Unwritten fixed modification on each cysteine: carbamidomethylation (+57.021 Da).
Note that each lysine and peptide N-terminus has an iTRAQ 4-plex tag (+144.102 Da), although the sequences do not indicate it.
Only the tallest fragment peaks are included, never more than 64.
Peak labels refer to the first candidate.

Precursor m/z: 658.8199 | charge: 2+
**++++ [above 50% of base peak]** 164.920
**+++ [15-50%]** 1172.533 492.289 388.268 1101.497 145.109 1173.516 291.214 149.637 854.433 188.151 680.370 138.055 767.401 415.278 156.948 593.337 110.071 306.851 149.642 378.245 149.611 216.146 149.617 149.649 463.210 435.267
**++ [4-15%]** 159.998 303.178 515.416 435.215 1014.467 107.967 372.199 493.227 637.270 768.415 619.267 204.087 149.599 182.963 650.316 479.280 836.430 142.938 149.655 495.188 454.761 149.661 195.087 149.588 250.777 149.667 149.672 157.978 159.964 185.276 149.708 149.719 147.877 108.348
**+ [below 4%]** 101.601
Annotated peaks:
  145.109 cleaved tag
  188.151 a1
  216.146 b1
  291.214 y1
  303.178 b2
  378.245 y2
  435.215 a3
  435.267 y3
  463.210 b3
  492.289 y4
  593.337 y5
  619.267 b5-H2O
  637.270 b5
  680.370 y6
  767.401 y7
  836.430 y8-H2O
  854.433 y8
  1014.467 y9
  1101.497 y10
Assignment: ASCSSSTGGSK, confident
PTMs: only the fixed ones | Elemental formula: C45[13C]6H89N15[15N]2O21S | Calculated mass: 1315.6282 Da | Precursor mass error: -2.2 ppm | Explained intensity: 38% | Cleavages seen: 10 of 10 | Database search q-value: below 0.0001

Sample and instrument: Species of origin: Mus musculus. Sample conditions: material: sperm; itraq mix: Cmtm4 knockout and wild type. Cleavage enzyme: trypsin. The experiment used Q Exactive as its mass spectrometer.